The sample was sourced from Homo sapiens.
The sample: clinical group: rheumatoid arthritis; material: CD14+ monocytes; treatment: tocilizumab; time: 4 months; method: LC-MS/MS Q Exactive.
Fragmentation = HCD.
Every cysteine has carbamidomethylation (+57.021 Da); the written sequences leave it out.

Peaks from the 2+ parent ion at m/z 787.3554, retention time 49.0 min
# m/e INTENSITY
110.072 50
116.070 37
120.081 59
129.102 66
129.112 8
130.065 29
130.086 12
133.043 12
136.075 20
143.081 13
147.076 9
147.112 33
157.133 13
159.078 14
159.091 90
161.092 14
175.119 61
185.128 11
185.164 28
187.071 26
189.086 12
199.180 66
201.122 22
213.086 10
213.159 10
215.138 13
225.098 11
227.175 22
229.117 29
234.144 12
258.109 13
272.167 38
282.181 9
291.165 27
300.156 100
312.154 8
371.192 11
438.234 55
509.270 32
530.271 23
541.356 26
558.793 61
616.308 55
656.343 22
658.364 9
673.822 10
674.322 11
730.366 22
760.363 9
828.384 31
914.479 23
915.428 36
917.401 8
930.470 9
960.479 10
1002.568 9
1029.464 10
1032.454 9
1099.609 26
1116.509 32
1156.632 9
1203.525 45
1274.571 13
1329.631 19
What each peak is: y1 +K (147.112); y2 +S (234.144); y3 +G (291.165); y4 +F (438.234); y5 +A (509.270); y6 +F (656.343); y8 +GD (828.384); y9 +S (915.428); y10 +N (1029.464); y11 +S (1116.509); y12 +S (1203.525); y13 +A (1274.571); b2 +AD (187.071); b3 +L (300.156); b4 +A (371.192); y1-18 (129.102); y1-17 (130.086); a2 (159.078); Imm-F (120.081)
Assignment: ADLASSNSGDFAFGSK [0.99]
Molecular formula: C67H100N18O26 | Calculated mass: 1572.7056 Da | Mass error: -5.9 ppm | Backbone bonds with an ion: 13 of 15 | Measured neutral mass: 1572.696 Da | Residues whose order the peaks leave open: A1-D2, G9-D10